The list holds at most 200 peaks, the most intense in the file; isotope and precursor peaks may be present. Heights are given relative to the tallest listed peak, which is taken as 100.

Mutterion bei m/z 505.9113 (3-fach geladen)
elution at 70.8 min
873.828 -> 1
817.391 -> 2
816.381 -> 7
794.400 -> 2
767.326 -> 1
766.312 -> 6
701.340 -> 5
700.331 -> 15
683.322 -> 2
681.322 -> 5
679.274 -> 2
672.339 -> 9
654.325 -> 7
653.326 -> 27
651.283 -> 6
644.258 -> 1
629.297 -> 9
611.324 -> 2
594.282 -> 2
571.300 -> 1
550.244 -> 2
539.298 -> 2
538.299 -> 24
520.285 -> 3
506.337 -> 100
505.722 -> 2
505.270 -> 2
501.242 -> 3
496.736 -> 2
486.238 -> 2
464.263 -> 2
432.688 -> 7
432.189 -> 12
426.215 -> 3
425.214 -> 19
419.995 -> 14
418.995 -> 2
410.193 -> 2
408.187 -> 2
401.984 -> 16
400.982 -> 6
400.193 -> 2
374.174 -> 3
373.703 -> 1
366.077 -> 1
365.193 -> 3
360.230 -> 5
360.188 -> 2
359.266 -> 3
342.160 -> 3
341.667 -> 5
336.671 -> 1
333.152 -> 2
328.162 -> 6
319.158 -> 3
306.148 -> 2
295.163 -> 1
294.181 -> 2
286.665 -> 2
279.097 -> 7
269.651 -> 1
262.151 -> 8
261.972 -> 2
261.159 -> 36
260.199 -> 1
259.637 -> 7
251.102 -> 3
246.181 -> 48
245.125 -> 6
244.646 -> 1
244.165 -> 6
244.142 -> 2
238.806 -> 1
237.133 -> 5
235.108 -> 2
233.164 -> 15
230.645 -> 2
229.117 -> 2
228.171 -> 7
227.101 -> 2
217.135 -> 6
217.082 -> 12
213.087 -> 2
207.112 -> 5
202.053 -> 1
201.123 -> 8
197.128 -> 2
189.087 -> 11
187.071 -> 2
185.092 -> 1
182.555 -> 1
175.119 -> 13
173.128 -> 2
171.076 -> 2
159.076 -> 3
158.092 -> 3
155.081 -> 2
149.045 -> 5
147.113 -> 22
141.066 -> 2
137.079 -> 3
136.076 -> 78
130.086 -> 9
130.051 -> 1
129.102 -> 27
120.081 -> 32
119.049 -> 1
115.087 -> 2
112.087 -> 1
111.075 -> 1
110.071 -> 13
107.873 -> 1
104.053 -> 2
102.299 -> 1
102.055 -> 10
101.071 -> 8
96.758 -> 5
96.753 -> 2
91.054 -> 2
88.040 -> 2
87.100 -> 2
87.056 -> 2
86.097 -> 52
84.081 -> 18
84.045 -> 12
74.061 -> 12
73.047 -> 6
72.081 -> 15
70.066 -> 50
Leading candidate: TGRGEQAYDIYSR [99%]
PTMs: none
Molecular formula: C64H98N20O23
Intensity explained: 36%
Bond coverage: 10 of 12
Precursor neutral mass: 1514.712 Da
Labelled peaks: 136.076 Imm-Y, 86.097 Imm-L/I, 653.326 y5+, 538.299 y4+, 425.214 y3+, 700.331 b7+, 175.119 y1+, 84.045 Imm-E-H2O, 74.061 a1+, 102.055 Imm-E, 672.339 a7+, 629.297 b6+, 262.151 y2+, 101.071 Imm-Q, 654.325 y5+ M+1, 816.381 y6+, 245.125 y2-NH3+, 701.340 b7+ M+1, 341.667 b7-H2O++, 501.242 b5+, 159.076 b2+, 137.079 Imm-Y M+1, 158.092 b3++, 342.160 b7-NH3++, 520.285 y4-H2O+, 426.215 y3+ M+1, 244.142 y2-H2O+, 306.148 b6-H2O++, 88.040 Imm-D, 817.391 y6+ M+1, 408.187 y3-NH3+, 141.066 b2-H2O+, 539.298 y4+ M+1, 400.193 int GRGE, 87.100 Imm-L/I M+1, 269.651 y4++, 112.087 Imm-R-NH3

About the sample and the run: Sample from Trichoplax sp. H2. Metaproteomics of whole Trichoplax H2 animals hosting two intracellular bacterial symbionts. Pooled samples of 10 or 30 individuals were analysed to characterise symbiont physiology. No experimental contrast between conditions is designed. Experimental condition: material: whole animals. Proteolysis was carried out with trypsin. Fragmentation was carried out by HCD, with Q Exactive as the instrument.